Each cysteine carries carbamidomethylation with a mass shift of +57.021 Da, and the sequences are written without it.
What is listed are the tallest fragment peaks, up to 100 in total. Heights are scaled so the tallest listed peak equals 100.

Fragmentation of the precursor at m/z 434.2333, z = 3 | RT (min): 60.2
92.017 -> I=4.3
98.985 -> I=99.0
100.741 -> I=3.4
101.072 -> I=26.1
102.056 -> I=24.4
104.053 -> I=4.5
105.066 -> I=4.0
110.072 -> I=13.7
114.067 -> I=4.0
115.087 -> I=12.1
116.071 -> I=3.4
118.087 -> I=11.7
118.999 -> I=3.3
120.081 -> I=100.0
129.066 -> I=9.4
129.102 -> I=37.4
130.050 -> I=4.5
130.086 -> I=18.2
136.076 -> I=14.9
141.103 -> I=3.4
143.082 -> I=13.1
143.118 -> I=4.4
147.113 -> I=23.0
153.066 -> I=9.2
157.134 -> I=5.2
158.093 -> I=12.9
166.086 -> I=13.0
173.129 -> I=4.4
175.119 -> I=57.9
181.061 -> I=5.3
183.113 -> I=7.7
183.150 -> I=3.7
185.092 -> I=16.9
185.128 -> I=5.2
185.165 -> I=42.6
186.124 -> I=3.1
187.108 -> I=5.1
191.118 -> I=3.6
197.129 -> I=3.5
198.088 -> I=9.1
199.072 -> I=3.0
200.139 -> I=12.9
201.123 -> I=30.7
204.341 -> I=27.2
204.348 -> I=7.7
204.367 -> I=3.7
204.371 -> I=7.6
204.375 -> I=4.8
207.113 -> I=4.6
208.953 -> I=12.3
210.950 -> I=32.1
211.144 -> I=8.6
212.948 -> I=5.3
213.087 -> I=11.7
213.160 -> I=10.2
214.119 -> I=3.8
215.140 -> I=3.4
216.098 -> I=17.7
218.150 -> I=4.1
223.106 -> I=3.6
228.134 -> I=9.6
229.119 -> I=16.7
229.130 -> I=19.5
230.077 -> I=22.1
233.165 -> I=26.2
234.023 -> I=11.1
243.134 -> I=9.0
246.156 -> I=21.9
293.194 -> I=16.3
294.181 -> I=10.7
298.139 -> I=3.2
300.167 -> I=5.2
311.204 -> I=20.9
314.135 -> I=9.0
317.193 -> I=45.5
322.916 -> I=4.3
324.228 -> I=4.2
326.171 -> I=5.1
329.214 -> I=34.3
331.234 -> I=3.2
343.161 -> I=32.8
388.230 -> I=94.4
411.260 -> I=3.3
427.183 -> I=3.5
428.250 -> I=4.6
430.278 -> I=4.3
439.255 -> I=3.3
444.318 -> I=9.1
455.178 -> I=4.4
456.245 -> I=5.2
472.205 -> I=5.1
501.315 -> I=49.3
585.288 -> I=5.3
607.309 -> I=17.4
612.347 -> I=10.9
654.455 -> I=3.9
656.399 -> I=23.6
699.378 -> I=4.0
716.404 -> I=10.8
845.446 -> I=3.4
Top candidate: IDNLESQLAAAR
Probability: 99%
Modified residues: none
Monoisotopic mass: 1299.6783 Da
Order not shown by the fragments: I1-D2, S6-Q7
Peak labels: 388.230 y4, 175.119 y1, 501.315 y5, 317.193 y3, 343.161 b3, 201.123 a2, 101.072 immonium Q, 102.056 immonium E, 246.156 y2, 229.130 y2-17, 229.119 b2, 158.093 y1-17, 612.347 y6-17, 716.404 y7, 585.288 b5, 456.245 b4, 300.167 y3-17, 472.205 int. DNLE, 428.250 a4, 699.378 y7-17, 214.119 int. AAA, 845.446 y8

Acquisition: Digestion enzyme: trypsin. Instrument for these spectra: Q Exactive.